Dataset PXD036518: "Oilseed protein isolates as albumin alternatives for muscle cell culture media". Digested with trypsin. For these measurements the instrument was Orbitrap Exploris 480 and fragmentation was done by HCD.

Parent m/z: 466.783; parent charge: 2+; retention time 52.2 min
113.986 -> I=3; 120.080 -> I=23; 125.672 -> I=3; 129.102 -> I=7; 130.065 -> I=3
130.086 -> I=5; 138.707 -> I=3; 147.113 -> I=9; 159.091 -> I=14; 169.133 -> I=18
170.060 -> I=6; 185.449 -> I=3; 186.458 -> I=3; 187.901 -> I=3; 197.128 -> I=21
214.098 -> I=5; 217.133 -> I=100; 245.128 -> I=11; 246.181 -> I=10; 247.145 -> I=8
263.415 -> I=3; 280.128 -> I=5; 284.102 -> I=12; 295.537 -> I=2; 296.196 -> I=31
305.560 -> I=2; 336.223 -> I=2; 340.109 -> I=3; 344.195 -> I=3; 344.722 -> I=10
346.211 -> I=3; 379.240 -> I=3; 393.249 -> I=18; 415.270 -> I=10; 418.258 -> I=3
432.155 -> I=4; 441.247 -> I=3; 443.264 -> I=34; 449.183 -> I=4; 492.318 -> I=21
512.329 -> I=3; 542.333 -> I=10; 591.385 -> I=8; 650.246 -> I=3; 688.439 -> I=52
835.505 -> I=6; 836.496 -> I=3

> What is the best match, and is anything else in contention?
1. PFPVVFVK - firm, 99%

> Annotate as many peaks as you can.
120.08 immonium F, 129.10 y1-H2O, 130.09 y1-NH3, 147.11 y1, 169.13 internal-PV-CO, 197.13 internal-PV, 217.13 a2, 245.13 b2, 246.18 y2, 247.15 internal-VF, 296.20 y5²⁺, 344.20 internal-FPV, 344.72 y6²⁺, 346.21 internal-VVF, 393.25 y3, 418.26 y7²⁺, 441.25 b4, 443.26 internal-FPVV, 492.32 y4, 542.33 internal-PVVFV, 591.39 y5, 688.44 y6, 835.51 y7

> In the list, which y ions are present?
y1, y2, y3, y4, y5, y6 and y7.

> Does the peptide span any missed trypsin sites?
Count: 0.

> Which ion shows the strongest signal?
It is a2 at m/z 217.133: the first 2 residues (PF), charge 1+, minus CO.

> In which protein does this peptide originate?
(rape) hypothetical protein (DARMORV10_A09P17870.1, A0A816NWJ7, Brassica napus), residues 192 to 199.